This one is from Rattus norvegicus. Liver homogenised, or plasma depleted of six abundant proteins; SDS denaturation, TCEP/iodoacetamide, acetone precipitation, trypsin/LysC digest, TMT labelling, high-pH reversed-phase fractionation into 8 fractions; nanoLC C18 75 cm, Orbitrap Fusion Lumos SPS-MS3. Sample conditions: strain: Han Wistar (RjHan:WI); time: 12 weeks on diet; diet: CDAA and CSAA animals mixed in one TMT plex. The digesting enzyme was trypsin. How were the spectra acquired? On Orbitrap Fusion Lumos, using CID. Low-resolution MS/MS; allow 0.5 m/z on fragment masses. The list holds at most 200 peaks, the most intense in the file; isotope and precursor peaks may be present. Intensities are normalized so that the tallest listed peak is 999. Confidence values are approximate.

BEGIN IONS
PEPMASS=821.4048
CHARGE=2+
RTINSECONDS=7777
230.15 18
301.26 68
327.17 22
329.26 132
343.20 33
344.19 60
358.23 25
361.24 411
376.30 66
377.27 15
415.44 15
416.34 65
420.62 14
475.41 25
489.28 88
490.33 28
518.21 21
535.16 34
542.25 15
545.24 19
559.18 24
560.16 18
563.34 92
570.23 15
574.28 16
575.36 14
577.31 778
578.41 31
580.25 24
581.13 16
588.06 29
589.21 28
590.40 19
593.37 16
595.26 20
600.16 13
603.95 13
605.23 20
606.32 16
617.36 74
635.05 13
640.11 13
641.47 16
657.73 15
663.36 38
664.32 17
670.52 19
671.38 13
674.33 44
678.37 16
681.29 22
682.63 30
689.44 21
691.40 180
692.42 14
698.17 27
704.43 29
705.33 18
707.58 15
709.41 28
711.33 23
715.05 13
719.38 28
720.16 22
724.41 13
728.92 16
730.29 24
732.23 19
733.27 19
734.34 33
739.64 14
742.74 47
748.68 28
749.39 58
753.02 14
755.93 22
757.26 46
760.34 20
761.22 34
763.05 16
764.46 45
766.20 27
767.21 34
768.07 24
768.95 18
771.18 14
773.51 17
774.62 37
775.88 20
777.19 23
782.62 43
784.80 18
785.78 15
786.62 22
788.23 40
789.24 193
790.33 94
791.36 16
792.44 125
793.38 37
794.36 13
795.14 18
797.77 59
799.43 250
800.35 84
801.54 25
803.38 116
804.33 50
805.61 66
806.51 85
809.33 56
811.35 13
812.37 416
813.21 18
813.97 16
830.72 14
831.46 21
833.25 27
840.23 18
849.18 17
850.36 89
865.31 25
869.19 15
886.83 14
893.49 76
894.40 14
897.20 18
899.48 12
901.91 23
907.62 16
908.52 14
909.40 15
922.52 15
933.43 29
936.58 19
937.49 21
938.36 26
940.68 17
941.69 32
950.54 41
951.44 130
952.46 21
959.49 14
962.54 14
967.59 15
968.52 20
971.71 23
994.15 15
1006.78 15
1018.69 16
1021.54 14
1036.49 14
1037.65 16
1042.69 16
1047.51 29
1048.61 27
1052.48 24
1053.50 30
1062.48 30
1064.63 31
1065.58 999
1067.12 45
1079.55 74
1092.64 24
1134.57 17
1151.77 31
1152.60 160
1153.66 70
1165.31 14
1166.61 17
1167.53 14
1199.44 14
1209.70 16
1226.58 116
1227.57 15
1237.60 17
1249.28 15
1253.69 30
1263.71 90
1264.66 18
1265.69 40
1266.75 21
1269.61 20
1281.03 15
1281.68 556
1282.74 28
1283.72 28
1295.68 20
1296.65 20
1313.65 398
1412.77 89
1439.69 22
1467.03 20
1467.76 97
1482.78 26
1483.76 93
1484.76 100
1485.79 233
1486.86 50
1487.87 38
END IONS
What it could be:
1. (tmt)-VSFQTTGDSEWR (secure)
Calculated monoisotopic mass: 1640.7997 Da; Explained intensity: 54%; Bond coverage: 11 of 11; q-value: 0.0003; Taxon: Rattus norvegicus; Cleavage: one end was not made by the enzyme; Order not fixed by the main ion series: none
Peaks accounted for: a1 301.26 | b1 329.26 | y2-H2O 343.20 | y2-NH3 344.19 | y2 361.24 | b2 416.34 | b3 563.34 | y4 577.31 | y4 isotope 578.41 | a4 663.36 | b4 691.40 | y6 749.39 | a5 764.46 | b5 792.44 | b5 isotope 793.38 | parent-H2O 2+ 812.37 | y7 850.36 | b6 893.49 | b6 isotope 894.40 | b7 950.54 | y8 951.44 | y8 isotope 952.46 | b8-H2O 1047.51 | y9-NH3 1062.48 | b8 1065.58 | y9 1079.55 | b9 1152.60 | b9 isotope 1153.66 | y10 1226.58 | y10 isotope 1227.57 | a10 1253.69 | b10-H2O 1263.71 | b10 1281.68 | b10 isotope 1282.74 | y11-H2O 1295.68 | y11-H2O isotope 1296.65 | y11 1313.65 | a11 1439.69 | b11 1467.76